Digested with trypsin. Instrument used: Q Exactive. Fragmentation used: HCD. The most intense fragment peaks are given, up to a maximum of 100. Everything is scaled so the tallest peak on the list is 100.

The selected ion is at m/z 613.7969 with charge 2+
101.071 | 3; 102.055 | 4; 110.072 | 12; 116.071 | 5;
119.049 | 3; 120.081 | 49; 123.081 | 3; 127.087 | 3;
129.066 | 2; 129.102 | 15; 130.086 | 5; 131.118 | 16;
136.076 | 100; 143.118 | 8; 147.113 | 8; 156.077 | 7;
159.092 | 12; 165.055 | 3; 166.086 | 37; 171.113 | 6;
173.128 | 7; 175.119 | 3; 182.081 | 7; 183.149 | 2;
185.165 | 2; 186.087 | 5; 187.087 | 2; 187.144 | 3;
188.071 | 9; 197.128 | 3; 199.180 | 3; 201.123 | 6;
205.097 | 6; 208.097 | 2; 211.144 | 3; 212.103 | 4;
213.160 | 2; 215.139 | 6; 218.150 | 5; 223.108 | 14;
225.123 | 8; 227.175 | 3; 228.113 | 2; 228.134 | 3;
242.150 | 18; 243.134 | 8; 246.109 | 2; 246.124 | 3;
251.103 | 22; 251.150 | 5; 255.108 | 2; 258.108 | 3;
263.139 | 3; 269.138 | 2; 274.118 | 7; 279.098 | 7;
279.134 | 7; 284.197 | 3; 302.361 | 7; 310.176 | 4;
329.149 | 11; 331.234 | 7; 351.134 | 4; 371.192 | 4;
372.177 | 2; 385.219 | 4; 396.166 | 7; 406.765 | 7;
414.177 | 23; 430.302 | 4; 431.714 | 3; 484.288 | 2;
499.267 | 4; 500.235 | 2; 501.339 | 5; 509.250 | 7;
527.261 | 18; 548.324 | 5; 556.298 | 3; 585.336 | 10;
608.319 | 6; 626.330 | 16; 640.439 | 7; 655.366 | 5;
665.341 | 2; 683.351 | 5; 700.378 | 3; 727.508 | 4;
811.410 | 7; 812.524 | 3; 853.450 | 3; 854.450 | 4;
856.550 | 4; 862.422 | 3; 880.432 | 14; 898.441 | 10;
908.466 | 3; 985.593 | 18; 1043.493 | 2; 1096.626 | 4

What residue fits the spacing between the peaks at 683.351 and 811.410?
Here the gap is 128.059, a match for glutamine (Q) with its residue mass of 128.059.

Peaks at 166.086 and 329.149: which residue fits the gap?
Between the peaks lies a gap of 163.063, matching tyrosine (Y), for which the residue mass is 163.063.

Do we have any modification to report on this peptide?
No, none to report.

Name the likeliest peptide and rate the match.
EFHLVGQSYF (99%)

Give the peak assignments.
imm Q	101.071
a1	102.055
imm H	110.072
imm F	120.081
imm Y	136.076
y1	166.086
LV-CO internal	185.165
GQ internal	186.087
LV internal	213.160
SY-CO internal	223.108
SY internal	251.103
HL internal	251.150
y2	329.149
b3-H2O	396.166
b3	414.177
a4	499.267
b4-H2O	509.250
b4	527.261
b5-H2O	608.319
b5	626.330
b6-H2O	665.341
b6	683.351
b7	811.410
b8-H2O	880.432
b8	898.441
b9-H2O	1043.493

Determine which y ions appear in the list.
y1 and y2.

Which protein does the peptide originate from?
ABC transporter permease (JBJ86_03380, A0AAN5PFD0), residues 259 to 268 (not unique: other genes encoding it, 4).

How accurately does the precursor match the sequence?
The m/z calculates to 613.7957, so the error is +2.0 ppm.

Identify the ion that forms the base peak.
Ion imm Y is the peak at m/z 136.076: the immonium ion of tyrosine.